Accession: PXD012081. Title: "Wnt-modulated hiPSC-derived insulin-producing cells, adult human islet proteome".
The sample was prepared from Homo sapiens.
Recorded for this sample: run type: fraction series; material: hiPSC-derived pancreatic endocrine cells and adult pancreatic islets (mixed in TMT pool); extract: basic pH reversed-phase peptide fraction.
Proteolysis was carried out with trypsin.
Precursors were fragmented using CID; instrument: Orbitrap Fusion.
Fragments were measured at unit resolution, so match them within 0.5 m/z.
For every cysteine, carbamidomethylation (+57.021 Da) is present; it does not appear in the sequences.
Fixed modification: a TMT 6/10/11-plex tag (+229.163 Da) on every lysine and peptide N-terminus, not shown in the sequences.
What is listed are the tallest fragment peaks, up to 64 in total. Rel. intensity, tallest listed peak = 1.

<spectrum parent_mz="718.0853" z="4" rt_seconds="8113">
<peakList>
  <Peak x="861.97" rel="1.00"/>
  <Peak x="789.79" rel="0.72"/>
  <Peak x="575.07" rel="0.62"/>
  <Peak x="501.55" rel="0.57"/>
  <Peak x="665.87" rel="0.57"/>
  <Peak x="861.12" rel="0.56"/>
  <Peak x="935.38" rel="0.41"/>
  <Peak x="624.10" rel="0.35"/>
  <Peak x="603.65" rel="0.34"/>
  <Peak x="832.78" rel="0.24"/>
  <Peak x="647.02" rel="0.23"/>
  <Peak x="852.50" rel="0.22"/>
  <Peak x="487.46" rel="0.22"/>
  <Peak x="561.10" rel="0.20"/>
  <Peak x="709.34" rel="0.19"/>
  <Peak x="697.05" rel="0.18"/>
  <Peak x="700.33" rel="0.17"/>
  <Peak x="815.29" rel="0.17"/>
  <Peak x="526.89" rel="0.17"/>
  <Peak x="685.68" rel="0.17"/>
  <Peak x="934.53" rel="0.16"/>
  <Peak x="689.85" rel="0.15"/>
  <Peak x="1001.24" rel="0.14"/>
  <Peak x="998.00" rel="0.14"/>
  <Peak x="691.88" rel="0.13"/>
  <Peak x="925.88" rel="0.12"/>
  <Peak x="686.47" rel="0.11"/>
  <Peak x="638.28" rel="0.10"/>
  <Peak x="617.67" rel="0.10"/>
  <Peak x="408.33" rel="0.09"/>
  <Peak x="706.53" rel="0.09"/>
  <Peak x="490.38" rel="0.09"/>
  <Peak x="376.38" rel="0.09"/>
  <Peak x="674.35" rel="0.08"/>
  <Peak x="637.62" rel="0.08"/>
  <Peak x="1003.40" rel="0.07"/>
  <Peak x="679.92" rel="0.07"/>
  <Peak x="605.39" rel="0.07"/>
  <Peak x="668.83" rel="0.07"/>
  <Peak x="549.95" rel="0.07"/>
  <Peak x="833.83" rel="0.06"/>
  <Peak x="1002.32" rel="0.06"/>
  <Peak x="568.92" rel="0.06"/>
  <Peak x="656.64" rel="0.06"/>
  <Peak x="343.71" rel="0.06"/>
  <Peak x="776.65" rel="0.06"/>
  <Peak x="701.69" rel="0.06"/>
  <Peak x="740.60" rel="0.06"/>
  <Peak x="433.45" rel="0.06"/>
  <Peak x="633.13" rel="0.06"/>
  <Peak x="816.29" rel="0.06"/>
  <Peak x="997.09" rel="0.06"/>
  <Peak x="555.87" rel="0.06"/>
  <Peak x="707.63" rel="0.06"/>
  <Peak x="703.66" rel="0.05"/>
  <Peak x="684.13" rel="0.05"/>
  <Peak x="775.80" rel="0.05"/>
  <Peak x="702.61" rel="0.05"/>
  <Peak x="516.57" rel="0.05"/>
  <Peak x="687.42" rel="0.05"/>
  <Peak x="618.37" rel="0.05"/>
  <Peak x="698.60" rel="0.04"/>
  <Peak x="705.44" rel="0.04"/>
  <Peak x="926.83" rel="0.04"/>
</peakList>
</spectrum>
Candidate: HGFDEWFGSPNCHFGPYDNK, very high
Modifications: only the fixed ones | Formula: C126[13C]8H179N31[15N]2O36S | Matched intensity: 48% | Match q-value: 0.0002 | Order taken from the database: H1-D4, G8-S9, P10-Y17
Peak assignments:
ion	m/z
b4++	343.71
y1	376.38
b5++	408.33
y2	490.38
b6++	501.55
y11+++	526.89
b7++ or y13+++	575.07
b8++ or y8++	603.65
y3	605.39
y14+++	624.10
b9++	647.02
y11++	789.79
b5	815.29
b5 iso1	816.29
y12++ or b12++	832.78
y13-H2O++	852.50
y13++	861.12
y14++	935.38